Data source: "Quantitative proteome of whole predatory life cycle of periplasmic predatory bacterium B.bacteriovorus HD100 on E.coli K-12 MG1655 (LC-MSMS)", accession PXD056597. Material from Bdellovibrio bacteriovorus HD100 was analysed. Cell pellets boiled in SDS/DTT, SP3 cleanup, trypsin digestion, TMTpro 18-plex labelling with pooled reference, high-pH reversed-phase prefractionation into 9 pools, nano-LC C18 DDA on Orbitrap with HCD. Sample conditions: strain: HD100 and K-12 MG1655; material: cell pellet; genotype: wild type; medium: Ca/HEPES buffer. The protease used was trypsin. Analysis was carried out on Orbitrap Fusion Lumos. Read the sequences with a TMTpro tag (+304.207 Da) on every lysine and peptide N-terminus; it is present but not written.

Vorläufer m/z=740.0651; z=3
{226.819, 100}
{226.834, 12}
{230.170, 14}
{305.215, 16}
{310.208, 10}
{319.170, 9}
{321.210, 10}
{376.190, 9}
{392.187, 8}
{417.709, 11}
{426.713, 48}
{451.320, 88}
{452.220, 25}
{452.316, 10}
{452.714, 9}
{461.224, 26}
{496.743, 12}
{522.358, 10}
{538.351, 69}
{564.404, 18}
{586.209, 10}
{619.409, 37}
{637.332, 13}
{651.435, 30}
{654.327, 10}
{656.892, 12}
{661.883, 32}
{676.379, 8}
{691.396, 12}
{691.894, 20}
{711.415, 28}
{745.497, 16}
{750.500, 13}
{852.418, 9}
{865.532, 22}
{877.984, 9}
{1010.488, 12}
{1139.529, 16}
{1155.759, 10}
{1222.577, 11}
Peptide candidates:
#1 GQM[+15.9949]NTSAETIDVLSK, firm
Modifications: oxidation on M3; Theoretical neutral mass: 2217.1808 Da; Bonds covered: 9 of 14; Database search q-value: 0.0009; Protein match: Transcription factor CBF/NF-Y/archaeal histone domain-containing protein (Bd0055, Q6MRM1); Residues: 19-33; Observed mass: 2217.173 Da
Interpreted peaks: {"305.215": "whole tag", "451.320": "y1", "538.351": "y2", "637.332": "b3", "651.435": "y3", "750.500": "y4", "852.418": "b5", "865.532": "y5", "1010.488": "b7", "1139.529": "b8", "1222.577": "b9-H2O"}